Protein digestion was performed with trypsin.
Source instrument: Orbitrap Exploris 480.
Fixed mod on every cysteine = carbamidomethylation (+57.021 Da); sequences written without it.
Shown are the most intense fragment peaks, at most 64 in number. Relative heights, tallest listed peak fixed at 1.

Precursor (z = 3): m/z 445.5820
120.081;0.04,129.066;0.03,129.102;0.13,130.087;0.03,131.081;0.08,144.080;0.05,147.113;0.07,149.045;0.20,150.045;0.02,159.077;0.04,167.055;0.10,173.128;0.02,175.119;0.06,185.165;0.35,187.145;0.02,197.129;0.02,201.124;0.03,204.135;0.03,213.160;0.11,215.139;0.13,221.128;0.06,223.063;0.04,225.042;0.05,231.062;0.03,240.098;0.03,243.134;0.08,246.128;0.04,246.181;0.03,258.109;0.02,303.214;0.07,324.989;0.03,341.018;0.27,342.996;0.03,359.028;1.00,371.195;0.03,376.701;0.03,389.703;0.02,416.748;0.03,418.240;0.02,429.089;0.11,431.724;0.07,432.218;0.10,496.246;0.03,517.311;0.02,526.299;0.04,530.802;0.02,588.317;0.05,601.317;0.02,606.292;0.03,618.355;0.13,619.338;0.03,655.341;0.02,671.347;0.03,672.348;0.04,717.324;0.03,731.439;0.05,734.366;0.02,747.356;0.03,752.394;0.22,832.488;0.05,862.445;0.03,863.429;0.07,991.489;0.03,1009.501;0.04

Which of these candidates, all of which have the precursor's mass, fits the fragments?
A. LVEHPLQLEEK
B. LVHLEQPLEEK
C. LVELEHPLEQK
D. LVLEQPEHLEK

Option D. Ion types: b and y; matched: 2 for A, 2 for B, 2 for C and 7 for D.

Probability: 99%
Fragment matches: 129.102 is y1-H2O | 130.087 is y1-NH3 | 147.113 is y1 | 185.165 is a2 | 213.160 is b2 | 371.195 is internal-LEQ | 376.701 is y6^2 | 431.724 is y7-H2O^2 | 432.218 is y7-NH3^2 | 496.246 is y8-H2O^2 | 526.299 is y4 | 606.292 is internal-PEHLE | 655.341 is y5 | 752.394 is y6 | 862.445 is y7-H2O | 863.429 is y7-NH3 | 991.489 is y8-H2O | 1009.501 is y8